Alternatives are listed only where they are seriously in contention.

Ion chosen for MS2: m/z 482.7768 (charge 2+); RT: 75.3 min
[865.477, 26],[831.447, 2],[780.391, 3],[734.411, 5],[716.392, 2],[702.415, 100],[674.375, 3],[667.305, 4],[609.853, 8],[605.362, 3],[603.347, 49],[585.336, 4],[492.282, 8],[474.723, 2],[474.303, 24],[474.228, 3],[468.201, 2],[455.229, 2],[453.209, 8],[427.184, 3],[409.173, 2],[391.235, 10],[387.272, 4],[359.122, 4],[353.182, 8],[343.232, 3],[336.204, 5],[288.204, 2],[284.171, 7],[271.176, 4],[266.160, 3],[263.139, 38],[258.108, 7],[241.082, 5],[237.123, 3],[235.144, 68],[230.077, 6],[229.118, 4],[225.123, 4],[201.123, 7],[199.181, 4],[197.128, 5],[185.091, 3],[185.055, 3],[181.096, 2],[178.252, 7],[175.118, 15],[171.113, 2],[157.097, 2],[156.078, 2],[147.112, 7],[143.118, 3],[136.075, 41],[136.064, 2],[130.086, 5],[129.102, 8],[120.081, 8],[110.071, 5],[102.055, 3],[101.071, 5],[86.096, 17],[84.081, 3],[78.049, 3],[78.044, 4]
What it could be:
#1 VYVESVLR (near certain)
Error: +0.1 ppm
Share of listed intensity explained: 66%
Bond coverage: 7 of 7
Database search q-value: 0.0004
Residues whose order the peaks leave open: none
Peak annotations: y6 (702.415), a2 (235.144), y5 (603.347), imm. Y (136.075), b2 (263.139), y7 (865.477), y4 (474.303), imm. L/I (86.096), y1 (175.118), internal VE-CO (201.123), internal VE (229.118), y2-NH3 (271.176), y5-H2O (585.336), y3 (387.272), imm. E (102.055), y2 (288.204)

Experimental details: Conditions of this sample: organism: Saccharomyces cerevisiae. Digestion: trypsin. Acquired with HCD fragmentation.